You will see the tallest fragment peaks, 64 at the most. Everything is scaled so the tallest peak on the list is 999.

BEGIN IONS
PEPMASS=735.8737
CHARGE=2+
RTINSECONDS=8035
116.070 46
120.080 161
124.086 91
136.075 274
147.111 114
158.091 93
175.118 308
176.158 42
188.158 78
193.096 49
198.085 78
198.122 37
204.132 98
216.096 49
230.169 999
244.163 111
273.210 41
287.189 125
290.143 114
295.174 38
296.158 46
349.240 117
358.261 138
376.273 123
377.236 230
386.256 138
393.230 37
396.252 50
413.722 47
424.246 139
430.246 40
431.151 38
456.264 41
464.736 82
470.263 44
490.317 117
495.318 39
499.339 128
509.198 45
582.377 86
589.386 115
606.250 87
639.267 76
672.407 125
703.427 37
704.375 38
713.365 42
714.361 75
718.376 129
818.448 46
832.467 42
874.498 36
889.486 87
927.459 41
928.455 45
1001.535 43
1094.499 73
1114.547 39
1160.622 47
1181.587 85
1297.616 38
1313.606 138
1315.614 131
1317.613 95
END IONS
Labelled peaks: 175.118 -> y1 +R, 290.143 -> y2 +D, 639.267 -> y5 +GYE, 1094.499 -> y9, 377.236 -> b1 +(tmt)-F, 490.317 -> b2 +L, 589.386 -> b3 +V, 703.427 -> b4 +N, 832.467 -> b5 +E, 889.486 -> b6 +G, 1181.587 -> b8 +YE, 158.091 -> y1-NH3, 349.240 -> a1, 120.080 -> imm. F, 136.075 -> imm. Y, 230.169 -> tag ion
Potential peptides:
#1 (tmt)-FLVNEGYEDR: 0.99
Matched intensity: 46%

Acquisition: Species listed for the study: Mus musculus and Rattus norvegicus. Proteins digested with trypsin, TMT 10-plex labelled, pooled, high-pH RP fractionated; biotinylated (formerly S-nitrosated) peptides enriched by avidin affinity; nano-LC C18 on Orbitrap, data-dependent CID MS/MS. The peptides come from proteins digested with trypsin. Run on Q Exactive HF.